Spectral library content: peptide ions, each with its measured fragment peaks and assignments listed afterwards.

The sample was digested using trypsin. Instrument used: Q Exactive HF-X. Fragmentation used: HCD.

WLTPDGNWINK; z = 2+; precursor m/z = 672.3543
102.057 / 122
110.073 / 66
120.083 / 340
129.068 / 189
129.104 / 298 = y1-H2O
130.067 / 140
130.089 / 72 = y1-NH3
132.104 / 92
136.078 / 87
143.120 / 63
147.078 / 101
147.115 / 174 = y1
159.079 / 64
159.094 / 337 = W immonium
170.062 / 92
171.115 / 68
173.131 / 99
175.122 / 107
183.115 / 85
187.074 / 100
199.183 / 90
200.145 / 182
201.091 / 63
201.126 / 141
211.111 / 90
212.106 / 71
214.122 / 61
215.142 / 128
227.157 / 56
228.138 / 515
229.120 / 79
240.101 / 447
241.084 / 78
243.136 / 63
249.127 / 66
255.153 / 348
256.097 / 211
258.112 / 434
261.160 / 176 = y2
272.180 / 999 = a2
274.108 / 130
283.148 / 97
294.159 / 67
296.201 / 148
300.175 / 559 = b2
311.176 / 113
312.174 / 61
327.208 / 63
328.190 / 61
329.149 / 59
339.170 / 111
355.166 / 80
357.184 / 90
365.195 / 76
384.195 / 87
396.193 / 63
401.224 / 298 = b3
405.234 / 94
425.207 / 76
442.229 / 105
460.283 / 64
472.243 / 235 = y8++
501.277 / 60
504.309 / 66
510.235 / 146
513.760 / 92 = y9-H2O++
514.330 / 74
519.285 / 598
522.766 / 129 = y9++
555.326 / 63
560.330 / 66 = y4
605.354 / 239
641.317 / 93
654.830 / 59
655.333 / 80
683.322 / 60 = internal PDGNWI
689.393 / 341
704.422 / 255
731.396 / 169 = y6
769.373 / 86
788.463 / 217
817.511 / 88
840.413 / 66
846.424 / 101 = y7
874.532 / 138
901.549 / 86
902.539 / 59
914.578 / 61
916.468 / 159
926.445 / 63 = y8-NH3
931.553 / 209
943.477 / 725 = y8
971.602 / 268
988.574 / 760
1016.577 / 133
1029.548 / 59
1044.525 / 404 = y9
1087.644 / 446
1115.641 / 79
1157.600 / 66
Match confidence: high, 99%

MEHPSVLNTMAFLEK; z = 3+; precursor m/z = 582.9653
104.055 / 325 = M immonium
110.062 / 254
110.073 / 622 = H immonium
120.083 / 394 = F immonium
129.104 / 196 = y1-H2O
130.089 / 125 = y1-NH3
136.041 / 107
136.078 / 101
142.125 / 115
147.115 / 274 = y1
153.068 / 60
157.099 / 128 = internal PS-CO
157.136 / 87
170.095 / 148
171.079 / 140
183.115 / 104
185.095 / 70 = internal PS
185.131 / 64
185.168 / 71 = internal VL-CO
187.147 / 144
191.121 / 60 = internal AF-CO
198.090 / 62 = internal NT-H2O
199.183 / 468
200.142 / 422 = internal LN-CO
205.104 / 69
212.106 / 77
213.164 / 61 = internal VL
215.142 / 125 = internal LE-CO
216.101 / 83 = internal NT
219.116 / 113 = internal AF
227.179 / 210
228.138 / 201 = internal LN
233.099 / 127 = a2
233.168 / 81 = internal FL-CO
235.122 / 125 = internal HP
239.118 / 152 = internal EH-CO
240.137 / 71
243.137 / 91 = internal LE
258.148 / 201 = y2-H2O
261.094 / 57 = b2
261.163 / 63 = internal FL
267.112 / 67 = internal EH
276.159 / 264 = y2
283.148 / 64
284.164 / 100 = internal PSV
291.624 / 59 = b5++
300.938 / 105
304.137 / 193 = internal TMA
327.164 / 82
332.201 / 87 = internal AFL
350.157 / 94 = internal MAF
352.202 / 61
380.144 / 70 = b3-H2O
383.705 / 61
389.245 / 309 = y3
398.155 / 509 = b3
423.241 / 57
437.292 / 62
441.278 / 228
465.291 / 120
468.242 / 114 = y8-H2O++
476.798 / 214
496.243 / 75 = b9-H2O++
505.248 / 81 = b9++
511.295 / 59 = internal PSVLN
523.767 / 84
524.261 / 185
532.331 / 151
536.318 / 453 = y4
564.219 / 81
565.291 / 60
573.802 / 69
574.290 / 100
607.354 / 999 = y5
631.401 / 179
653.318 / 165 = a6
663.299 / 406 = b6-H2O
681.312 / 648 = b6
683.295 / 145
699.331 / 72
700.328 / 95
701.312 / 115
724.350 / 57
738.396 / 472 = y6
744.487 / 200
766.401 / 58 = a7
794.398 / 355 = b7
839.446 / 343 = y7
855.437 / 78
908.443 / 250 = b8
921.406 / 69
935.486 / 263 = y8-H2O
936.500 / 358
938.464 / 71
939.436 / 73
952.580 / 116
953.489 / 216 = y8
991.480 / 91 = b9-H2O
994.521 / 117
1009.488 / 114 = b9
Match confidence: high, 99%

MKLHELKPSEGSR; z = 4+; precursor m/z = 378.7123
100.077 / 24
101.073 / 31
102.057 / 50 = E immonium
104.055 / 351 = M immonium
110.073 / 181 = H immonium
115.088 / 26
120.083 / 51
129.104 / 999
130.088 / 31
136.078 / 212
143.120 / 26
145.099 / 39
147.115 / 52
157.099 / 36
166.064 / 28
175.122 / 85 = y1
185.095 / 26
185.168 / 31
197.167 / 25
215.142 / 36
217.140 / 60
217.449 / 32
223.111 / 57
234.127 / 26
235.147 / 48
240.138 / 57
242.190 / 40
244.169 / 73
249.818 / 25
251.154 / 91
252.174 / 37
262.155 / 29 = y2
267.111 / 61
272.175 / 59
283.148 / 35
300.929 / 82
305.486 / 39
307.183 / 30
307.506 / 33
307.652 / 26 = y6-H2O++
311.490 / 132
316.658 / 200 = y6++
318.952 / 75
319.177 / 204 = y3
327.490 / 33
355.451 / 26
359.663 / 68
361.242 / 24
362.196 / 29
362.454 / 57
366.709 / 87
366.960 / 58
368.669 / 172
369.721 / 93
369.950 / 26
372.197 / 39 = y7-NH3++
374.209 / 48 = precursor-H2O++++
374.533 / 46
375.243 / 24
380.536 / 171 = y10+++
380.706 / 32 = y7++
385.261 / 91
412.227 / 42
416.208 / 68
418.231 / 75 = y11+++
418.797 / 31
425.211 / 128
429.732 / 54
430.212 / 41 = y4-H2O
431.268 / 37
436.743 / 31
448.221 / 96 = y4
454.927 / 83
455.254 / 69
460.932 / 154 = y12+++
461.731 / 68
479.263 / 39
482.282 / 30
483.264 / 25
490.733 / 145
492.766 / 83 = y9-H2O++
499.307 / 97
501.770 / 43 = y9++
508.294 / 38 = internal KLHE
510.274 / 114
511.266 / 57
517.244 / 37 = y5-H2O
518.270 / 54
535.252 / 126 = y5
545.243 / 26
570.303 / 119 = y10++
597.305 / 44
599.271 / 88
614.297 / 33 = y6-H2O
621.378 / 53
626.846 / 39 = y11++
632.309 / 349 = y6
736.328 / 75
749.474 / 24
873.483 / 27 = y8
Match confidence: high, 99%